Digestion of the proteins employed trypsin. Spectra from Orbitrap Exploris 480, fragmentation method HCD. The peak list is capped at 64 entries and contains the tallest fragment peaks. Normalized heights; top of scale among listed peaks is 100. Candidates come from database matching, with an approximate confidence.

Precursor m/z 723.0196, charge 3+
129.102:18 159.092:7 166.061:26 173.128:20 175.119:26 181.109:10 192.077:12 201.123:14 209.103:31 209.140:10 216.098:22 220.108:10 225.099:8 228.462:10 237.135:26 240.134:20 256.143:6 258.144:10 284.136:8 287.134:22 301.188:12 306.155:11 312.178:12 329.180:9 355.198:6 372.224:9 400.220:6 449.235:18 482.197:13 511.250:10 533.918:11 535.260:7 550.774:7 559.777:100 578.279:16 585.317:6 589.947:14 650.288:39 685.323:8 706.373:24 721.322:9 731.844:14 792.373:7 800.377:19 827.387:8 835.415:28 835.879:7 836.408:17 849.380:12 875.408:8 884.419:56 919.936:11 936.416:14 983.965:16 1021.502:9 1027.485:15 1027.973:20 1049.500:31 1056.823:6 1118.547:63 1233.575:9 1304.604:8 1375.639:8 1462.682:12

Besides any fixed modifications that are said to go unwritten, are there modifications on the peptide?
The answer is no.

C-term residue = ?
Arginine (R).

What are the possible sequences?
LSGAAPAHSAADPWEKEHHR
P(correct): 99%

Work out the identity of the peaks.
159.09	immonium W
173.13	a2
175.12	y1
181.11	int. AH-CO
201.12	b2
209.10	int. AH
216.10	int. SGA
225.10	int. HS
240.13	b3-H2O
258.14	b3
287.13	int. SGAA
301.19	a4
306.16	int. PAH
312.18	y2
329.18	b4
372.22	a5
400.22	b5
449.24	y3
511.25	y7++
535.26	int. PAHSAA
550.77	y8-H2O++
559.78	y8++
578.28	y4
685.32	y19+++
706.37	y5
731.84	y12++
800.38	y13++
835.42	y6
875.41	y15-H2O++
884.42	y15++
919.94	y16++
983.97	y18++
1021.50	y7
1027.49	y19++
1049.50	b12
1118.55	y8
1233.58	y9
1304.60	y10
1375.64	y11
1462.68	y12